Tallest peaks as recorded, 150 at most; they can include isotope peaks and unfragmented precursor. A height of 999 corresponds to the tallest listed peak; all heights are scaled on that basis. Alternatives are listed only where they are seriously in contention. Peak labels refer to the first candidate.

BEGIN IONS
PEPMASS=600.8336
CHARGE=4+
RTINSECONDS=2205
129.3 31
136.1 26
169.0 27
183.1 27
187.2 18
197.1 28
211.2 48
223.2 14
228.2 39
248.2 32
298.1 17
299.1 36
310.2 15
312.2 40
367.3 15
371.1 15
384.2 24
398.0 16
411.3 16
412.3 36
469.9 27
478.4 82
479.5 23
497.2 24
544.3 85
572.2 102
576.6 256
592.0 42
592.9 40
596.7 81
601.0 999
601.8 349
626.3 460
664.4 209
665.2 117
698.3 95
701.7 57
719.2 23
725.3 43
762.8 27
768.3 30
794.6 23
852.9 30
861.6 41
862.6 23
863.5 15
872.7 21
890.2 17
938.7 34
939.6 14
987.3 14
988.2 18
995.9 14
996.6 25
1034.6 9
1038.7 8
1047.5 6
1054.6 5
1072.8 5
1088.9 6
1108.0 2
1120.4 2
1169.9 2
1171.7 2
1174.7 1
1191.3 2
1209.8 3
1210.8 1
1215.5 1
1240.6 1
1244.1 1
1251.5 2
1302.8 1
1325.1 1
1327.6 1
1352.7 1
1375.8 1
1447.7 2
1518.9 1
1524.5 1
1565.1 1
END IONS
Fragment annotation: [(478.4, "y10^2+"), (890.2, "y17^2+"), (626.3, "y18^3+ +P"), (701.7, "y20^3+ +LL"), (725.3, "y21^3+ +A"), (228.2, "b3 +GGL"), (299.1, "b4 +A"), (412.3, "b5 +L"), (211.2, "b3-17"), (384.2, "a5")]
Possible identities:
* GGLALLPKDEQSHVGAAPALRGSR: 0.99
Modified residues: none
Elemental formula: C103H174N34O32
Monoisotopic mass: 2399.3033 Da
Precursor error: +0.8 ppm
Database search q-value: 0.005
Source protein: Capping protein inhibiting regulator of actin like (Cracdl, E9Q3M9)
Observed mass: 2399.305 Da
Residues whose order the peaks leave open: G1-L3, K8-V14, G15-R24

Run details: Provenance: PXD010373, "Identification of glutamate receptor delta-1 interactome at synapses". organism=Mus musculus. Experimental condition: strain: Swiss; material: brain synaptic membrane fraction; time: postnatal day 15; extract: immunoprecipitation, on-bead tryptic digest. Enzymatic digestion was performed using trypsin. Spectra were acquired by HCD fragmentation; the instrument was Orbitrap Fusion Lumos. Expect fragment mass errors of up to 0.5 m/z.